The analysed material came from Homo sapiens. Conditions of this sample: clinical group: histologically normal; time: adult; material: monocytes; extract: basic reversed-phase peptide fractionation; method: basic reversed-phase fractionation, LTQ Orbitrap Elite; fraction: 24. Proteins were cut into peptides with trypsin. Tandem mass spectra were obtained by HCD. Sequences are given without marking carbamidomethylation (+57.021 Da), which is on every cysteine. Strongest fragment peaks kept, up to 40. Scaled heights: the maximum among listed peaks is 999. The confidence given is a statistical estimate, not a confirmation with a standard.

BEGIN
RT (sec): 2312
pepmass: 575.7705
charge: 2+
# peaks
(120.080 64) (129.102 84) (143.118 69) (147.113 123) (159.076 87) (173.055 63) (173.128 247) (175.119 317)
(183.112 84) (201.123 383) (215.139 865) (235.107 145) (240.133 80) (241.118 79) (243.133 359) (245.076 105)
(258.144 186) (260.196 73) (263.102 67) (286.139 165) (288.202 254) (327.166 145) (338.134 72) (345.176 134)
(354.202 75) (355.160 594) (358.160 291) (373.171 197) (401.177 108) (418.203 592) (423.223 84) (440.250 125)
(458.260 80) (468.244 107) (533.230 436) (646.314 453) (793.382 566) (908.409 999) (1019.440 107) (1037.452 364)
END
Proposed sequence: LEDFLDNER [more likely than not]; LEDFLDNQ[+0.9840]R [less likely]
Another sequence also explains some of the peaks.
Neutral mass: 1149.526 Da
Peak annotations for the first candidate: y1 = 175.119; y3 = 418.203; y4 = 533.230; y5 = 646.314; y6 = 793.382; y7 = 908.409; y8 = 1037.452; b2 = 243.133; b3 = 358.160; y3-NH3 = 401.177; y8-H2O = 1019.440; a2 = 215.139; DF-CO internal = 235.107; ED internal = 245.076; DF internal = 263.102; immonium F = 120.080